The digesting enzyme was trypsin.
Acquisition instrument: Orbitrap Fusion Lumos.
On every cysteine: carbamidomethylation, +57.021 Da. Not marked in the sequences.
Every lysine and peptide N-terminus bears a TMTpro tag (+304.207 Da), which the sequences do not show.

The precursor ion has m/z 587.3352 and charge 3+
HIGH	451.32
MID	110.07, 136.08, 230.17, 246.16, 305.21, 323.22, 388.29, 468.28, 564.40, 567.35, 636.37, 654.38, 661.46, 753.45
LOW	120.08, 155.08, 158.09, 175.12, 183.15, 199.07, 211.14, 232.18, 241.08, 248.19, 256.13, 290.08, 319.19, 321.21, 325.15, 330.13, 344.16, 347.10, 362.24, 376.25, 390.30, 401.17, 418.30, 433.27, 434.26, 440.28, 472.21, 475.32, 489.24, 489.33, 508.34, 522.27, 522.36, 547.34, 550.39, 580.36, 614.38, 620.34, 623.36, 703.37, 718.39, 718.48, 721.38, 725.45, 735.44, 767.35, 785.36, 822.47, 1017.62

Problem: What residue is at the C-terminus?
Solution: The residue is lysine (K).

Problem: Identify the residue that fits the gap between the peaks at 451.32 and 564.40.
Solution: Measured gap 113.08 versus residue mass 113.08: a match to leucine or isoleucine (L/I).

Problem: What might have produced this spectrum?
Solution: {"YVSVCEGPLK": "99%"}

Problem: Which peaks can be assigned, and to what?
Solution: 136.08 immonium Y | 155.08 int(GP) | 183.15 int(PL-CO) | 211.14 int(PL) | 290.08 int(CE) | 305.21 cleaved tag | 347.10 int(CEG) | 440.28 a1 | 451.32 y1 | 468.28 b1 | 564.40 y2 | 567.35 b2 | 636.37 b3-H2O | 654.38 b3 | 661.46 y3 | 718.48 y4 | 725.45 a4 | 735.44 b4-H2O | 753.45 b4

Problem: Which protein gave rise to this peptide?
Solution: RAB7A-interacting MON1-CCZ1 complex subunit 1 (Rimoc1, Q8BR90), residues 264 to 273.

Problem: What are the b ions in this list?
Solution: b1, b2, b3 and b4.

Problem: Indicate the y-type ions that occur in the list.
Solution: y1, y2, y3 and y4.